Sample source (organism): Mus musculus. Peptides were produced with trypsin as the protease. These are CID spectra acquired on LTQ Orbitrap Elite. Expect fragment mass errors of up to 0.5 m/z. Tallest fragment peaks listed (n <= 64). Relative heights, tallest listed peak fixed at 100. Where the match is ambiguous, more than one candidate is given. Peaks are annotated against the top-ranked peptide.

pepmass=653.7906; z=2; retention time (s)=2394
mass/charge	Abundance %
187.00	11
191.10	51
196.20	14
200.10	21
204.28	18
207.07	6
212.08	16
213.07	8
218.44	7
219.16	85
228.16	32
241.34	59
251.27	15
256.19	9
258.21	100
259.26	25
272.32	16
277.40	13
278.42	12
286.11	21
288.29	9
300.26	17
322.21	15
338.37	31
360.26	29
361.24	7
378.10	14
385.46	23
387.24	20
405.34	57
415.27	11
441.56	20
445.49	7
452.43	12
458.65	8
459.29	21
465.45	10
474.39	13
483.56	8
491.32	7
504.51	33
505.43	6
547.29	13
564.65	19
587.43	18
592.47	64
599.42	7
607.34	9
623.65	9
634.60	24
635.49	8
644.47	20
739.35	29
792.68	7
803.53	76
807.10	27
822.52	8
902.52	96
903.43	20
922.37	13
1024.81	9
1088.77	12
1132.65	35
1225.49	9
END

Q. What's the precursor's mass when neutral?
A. 1305.567 Da, which is the difference m/z − 1.00728 multiplied by 2.

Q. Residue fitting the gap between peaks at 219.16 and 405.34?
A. The gap amounts to 186.18; the matching residue is tryptophan (W) at residue mass 186.08.

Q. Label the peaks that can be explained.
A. 219.16 b2+, 338.37 y2+, 405.34 b3+, 452.43 y3+, 504.51 b4+, 505.43 b4+ isotope, 599.42 y4+, 803.53 y6+, 902.52 y7+, 903.43 y7+ isotope, 1088.77 y8+, 1132.65 b9+

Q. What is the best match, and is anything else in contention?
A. FAWVM[Oxidation]GM[Oxidation]NYR
Confidence: 99%